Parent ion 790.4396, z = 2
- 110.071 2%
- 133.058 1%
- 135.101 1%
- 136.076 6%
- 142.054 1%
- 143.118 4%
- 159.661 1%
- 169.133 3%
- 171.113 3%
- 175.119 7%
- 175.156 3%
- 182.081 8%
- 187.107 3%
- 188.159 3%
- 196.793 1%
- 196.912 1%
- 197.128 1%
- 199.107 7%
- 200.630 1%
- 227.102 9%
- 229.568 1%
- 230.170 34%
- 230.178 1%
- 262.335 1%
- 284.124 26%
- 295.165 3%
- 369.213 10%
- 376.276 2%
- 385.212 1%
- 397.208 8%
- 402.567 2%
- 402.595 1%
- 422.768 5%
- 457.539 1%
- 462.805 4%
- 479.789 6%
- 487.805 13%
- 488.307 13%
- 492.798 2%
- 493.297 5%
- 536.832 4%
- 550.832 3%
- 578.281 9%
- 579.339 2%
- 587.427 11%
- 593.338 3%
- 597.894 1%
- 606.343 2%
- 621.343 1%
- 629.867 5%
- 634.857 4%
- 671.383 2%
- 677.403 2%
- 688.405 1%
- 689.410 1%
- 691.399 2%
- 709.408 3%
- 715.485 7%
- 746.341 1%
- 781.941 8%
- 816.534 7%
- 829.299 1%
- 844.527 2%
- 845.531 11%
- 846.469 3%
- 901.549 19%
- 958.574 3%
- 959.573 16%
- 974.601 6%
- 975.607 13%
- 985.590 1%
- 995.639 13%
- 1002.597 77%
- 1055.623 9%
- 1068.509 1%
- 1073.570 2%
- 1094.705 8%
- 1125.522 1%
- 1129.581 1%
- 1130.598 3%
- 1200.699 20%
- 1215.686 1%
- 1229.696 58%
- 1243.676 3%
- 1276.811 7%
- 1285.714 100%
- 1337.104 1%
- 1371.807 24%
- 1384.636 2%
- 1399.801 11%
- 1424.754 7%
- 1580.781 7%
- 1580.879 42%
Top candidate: [TMT6plex]-K[TMT6plex]QEGTPEGLY
Probability correct: 0.99
Elemental formula: C65[13C]8H116N14[15N]2O22 | Monoisotopic mass: 1578.8659 Da | Cleavages seen: 7 of 9 | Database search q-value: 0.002 | Source protein: 26S proteasome regulatory subunit 4 (PSMC1, P62191) | Residues: 430-439 | Species: Homo sapiens | Precursor neutral mass: 1578.865 Da | Termini: one end was not made by the enzyme | Order not fixed by the main ion series: P6-G8
Fragment matches: 1285.714 is b8, 1002.597 is b5, 230.170 is cleaved tag, 284.124 is internal-PEG, 901.549 is b4, 587.427 is b1, 578.281 is y5, 397.208 is internal-PEGL, 182.081 is y1, 816.534 is a3, 715.485 is b2, 974.601 is a5, 136.076 is Y immonium, 295.165 is y2, 844.527 is b3, 492.798 is b5-H2O²⁺

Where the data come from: Sample origin: Homo sapiens. The sample: material: esophageal biopsy; multiplexed: Barrett's esophagus, paired adjacent normal and non-Barrett's control biopsies. Protease used: trypsin. Instrument | Q Exactive HF-X. Charge deconvolution was applied to those fragments whose charge was readable.